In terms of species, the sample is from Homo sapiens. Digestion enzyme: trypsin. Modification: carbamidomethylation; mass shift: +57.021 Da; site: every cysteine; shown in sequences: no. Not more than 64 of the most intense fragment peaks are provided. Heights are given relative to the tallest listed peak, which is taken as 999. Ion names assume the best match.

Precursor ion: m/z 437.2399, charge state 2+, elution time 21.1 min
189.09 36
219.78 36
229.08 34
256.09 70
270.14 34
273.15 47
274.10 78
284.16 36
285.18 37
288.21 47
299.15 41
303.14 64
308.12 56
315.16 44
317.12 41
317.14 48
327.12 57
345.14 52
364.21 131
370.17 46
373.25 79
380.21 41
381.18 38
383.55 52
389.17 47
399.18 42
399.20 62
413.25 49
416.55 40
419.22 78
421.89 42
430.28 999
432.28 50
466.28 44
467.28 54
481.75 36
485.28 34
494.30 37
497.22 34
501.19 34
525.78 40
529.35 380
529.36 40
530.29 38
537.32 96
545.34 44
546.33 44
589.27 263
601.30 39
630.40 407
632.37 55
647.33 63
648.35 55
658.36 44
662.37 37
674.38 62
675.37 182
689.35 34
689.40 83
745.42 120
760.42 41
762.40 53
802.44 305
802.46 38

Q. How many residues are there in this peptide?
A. Peptide length = 9 residues.

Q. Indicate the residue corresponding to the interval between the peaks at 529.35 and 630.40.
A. The observed gap, 101.05, agrees with the residue mass of threonine (T), 101.05.

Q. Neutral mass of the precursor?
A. With 1.00728 as the proton mass, (m/z − 1.00728) × 2 = 872.465 Da.

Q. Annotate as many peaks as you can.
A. y3 +VVR (373.25), y4 +G (430.28), y5 +V (529.35), y6 +T (630.40), y7 +D (745.42), y8 +G (802.44), b4 (345.14), y4-NH3 (413.25), y7-H2O^2+ (364.21), a4 (317.14), int(GDT-H2O) (256.09), int(GDT) (274.10)

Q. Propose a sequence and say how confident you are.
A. AGDTVGVVR (99%)